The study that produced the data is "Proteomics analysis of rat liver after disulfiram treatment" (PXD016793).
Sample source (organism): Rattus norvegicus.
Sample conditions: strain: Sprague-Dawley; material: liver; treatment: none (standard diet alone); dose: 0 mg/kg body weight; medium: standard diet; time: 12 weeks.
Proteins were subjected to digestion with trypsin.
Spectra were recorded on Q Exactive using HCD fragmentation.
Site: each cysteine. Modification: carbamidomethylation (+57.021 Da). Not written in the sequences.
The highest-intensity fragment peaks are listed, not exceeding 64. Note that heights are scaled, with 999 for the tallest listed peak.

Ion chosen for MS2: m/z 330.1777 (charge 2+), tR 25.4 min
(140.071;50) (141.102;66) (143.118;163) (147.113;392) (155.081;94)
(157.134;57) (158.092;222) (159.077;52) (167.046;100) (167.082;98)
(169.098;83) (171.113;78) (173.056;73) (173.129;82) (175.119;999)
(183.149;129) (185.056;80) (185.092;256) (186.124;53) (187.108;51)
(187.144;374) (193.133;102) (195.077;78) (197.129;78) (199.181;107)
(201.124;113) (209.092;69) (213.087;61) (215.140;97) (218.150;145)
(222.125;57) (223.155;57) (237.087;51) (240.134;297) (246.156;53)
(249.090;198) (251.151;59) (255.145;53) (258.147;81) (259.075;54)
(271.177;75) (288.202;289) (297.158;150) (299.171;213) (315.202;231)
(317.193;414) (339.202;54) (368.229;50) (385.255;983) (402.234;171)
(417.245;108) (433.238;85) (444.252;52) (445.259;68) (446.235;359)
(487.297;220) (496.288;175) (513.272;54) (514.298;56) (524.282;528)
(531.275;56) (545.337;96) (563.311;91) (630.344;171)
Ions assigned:
- 175.119: y1+ +R
- 246.156: y2+ +A
- 317.193: y3+ +A
- 487.297: y5+ +GI
- 173.056: b2+ +GD
- 158.092: y1-NH3+
Likeliest peptide: GDGIAAR
ID confidence: highly likely, 85%
Modifications: none
Formula: C26H46N10O10
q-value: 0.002
Protein: 2-oxoisovalerate dehydrogenase subunit alpha, mitochondrial (Bckdha, P11960)
Location: 277-283
Protein's organism: Rattus norvegicus
Order not fixed by the main ion series: G1-D2, G3-I4